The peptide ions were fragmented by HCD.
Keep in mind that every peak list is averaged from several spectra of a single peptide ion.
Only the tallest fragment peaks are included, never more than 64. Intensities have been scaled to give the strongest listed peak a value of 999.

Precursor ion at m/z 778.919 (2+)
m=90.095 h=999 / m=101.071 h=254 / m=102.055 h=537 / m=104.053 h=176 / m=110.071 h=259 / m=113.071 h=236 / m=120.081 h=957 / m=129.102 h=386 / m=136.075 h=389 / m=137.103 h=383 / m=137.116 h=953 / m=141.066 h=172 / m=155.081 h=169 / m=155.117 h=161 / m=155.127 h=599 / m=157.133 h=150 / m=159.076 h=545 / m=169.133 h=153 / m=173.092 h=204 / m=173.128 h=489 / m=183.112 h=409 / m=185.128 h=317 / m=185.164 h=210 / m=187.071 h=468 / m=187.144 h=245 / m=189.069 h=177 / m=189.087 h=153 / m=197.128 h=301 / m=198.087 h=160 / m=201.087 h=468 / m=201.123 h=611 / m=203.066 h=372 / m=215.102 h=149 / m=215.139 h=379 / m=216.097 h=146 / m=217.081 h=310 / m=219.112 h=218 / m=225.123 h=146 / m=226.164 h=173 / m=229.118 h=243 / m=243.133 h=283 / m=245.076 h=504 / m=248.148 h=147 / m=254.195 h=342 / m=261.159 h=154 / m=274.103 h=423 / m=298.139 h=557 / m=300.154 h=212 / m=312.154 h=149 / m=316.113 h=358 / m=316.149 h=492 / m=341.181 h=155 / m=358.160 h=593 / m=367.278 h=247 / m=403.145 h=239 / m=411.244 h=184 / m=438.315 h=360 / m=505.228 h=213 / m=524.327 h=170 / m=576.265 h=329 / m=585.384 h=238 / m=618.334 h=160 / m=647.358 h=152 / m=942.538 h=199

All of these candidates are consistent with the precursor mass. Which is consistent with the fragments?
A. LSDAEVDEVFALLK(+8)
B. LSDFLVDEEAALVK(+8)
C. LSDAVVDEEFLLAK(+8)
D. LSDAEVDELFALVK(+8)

The answer is D. Totals of matched b and y ions: 4 for A, 6 for B, 4 for C and 8 for D.

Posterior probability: 99%
Peak annotations:
102.06	E immonium
120.08	F immonium
137.12	y1-H2O+
155.13	y1+
173.13	a2+
183.11	b2-H2O+
201.12	b2+
254.20	y2+
274.10	internal SDA
298.14	b3-H2O+
300.15	internal AEV
316.11	internal DAE
316.15	b3+
358.16	internal DEL
367.28	y3+
403.15	internal SDAE
438.32	y4+
505.23	internal DELF
585.38	y5+
942.54	y8+